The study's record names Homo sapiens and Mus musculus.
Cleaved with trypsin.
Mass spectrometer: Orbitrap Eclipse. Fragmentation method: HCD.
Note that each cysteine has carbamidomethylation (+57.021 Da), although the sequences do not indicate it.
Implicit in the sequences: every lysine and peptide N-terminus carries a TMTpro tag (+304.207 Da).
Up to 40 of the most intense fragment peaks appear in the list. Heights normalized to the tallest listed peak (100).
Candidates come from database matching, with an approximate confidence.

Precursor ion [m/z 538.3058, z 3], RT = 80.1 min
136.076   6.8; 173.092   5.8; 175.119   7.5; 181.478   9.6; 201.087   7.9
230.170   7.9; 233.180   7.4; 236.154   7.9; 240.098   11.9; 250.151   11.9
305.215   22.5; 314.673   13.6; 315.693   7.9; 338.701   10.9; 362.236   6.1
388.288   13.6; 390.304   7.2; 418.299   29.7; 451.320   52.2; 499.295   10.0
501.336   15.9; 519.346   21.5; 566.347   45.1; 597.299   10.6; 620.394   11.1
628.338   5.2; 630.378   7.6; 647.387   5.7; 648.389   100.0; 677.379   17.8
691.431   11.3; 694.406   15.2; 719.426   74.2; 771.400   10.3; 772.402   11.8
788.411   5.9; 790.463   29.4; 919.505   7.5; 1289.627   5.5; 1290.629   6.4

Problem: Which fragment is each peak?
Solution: {"451.320": "y1", "566.347": "y2", "694.406": "y3", "418.299": "b1", "519.346": "b2", "648.389": "b3", "719.426": "b4", "790.463": "b5", "919.505": "b6", "677.379": "y3-NH3", "501.336": "b2-H2O", "630.378": "b3-H2O", "390.304": "a1", "620.394": "a3", "691.431": "a4", "173.092": "int EA-CO", "201.087": "int EA", "305.215": "whole tag"}

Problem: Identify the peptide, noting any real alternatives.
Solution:
1) LTEAAEQN[Deamidated]K (very high, 99%)

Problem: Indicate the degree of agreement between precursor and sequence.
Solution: The computed m/z is 538.3061; the error is therefore -0.6 ppm.

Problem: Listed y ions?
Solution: y1, y2 and y3.